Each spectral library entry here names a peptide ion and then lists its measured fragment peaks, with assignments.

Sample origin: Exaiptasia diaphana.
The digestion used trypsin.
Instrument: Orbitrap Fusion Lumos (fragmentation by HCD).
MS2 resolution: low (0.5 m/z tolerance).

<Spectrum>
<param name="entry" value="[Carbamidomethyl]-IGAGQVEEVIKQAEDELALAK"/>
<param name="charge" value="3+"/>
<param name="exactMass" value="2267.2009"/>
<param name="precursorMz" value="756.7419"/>
<peak_mz>120.1 129.1 130.1 136.1 143.1 147.1 175.1 183.1 200.2 201.2 228.2 244.2 256.2 267.1 358.2 402.3 501.3 515.3 572.3 583.4 628.5 634.4 643.2 644.3 668.4 714.4 739.4 750.5 781.4 834.4 893.4 944.9 959.5 985.8 986.7 994.5 1021.8 1028.5 1049.8 1050.8</peak_mz>
<intensity>57 28 19 22 100 25 16 16 17 20 36 17 19 16 17 16 17 19 21 16 15 17 15 27 15 16 34 16 15 16 22 40 18 25 21 26 23 18 69 33</intensity>
<label>"" "" "" "" "a1" "y1" "" "" "" "y2-NH3" "b2" "" "" "" "" "y4" "" "y5" "" "b6" "" "" "" "y6" "" "y13++" "" "" "" "y15-H2O++" "y16++" "" "y9" "y18++" "" "" "" "" "y20++" ""</label>
</Spectrum>
Chance of being right: 0.85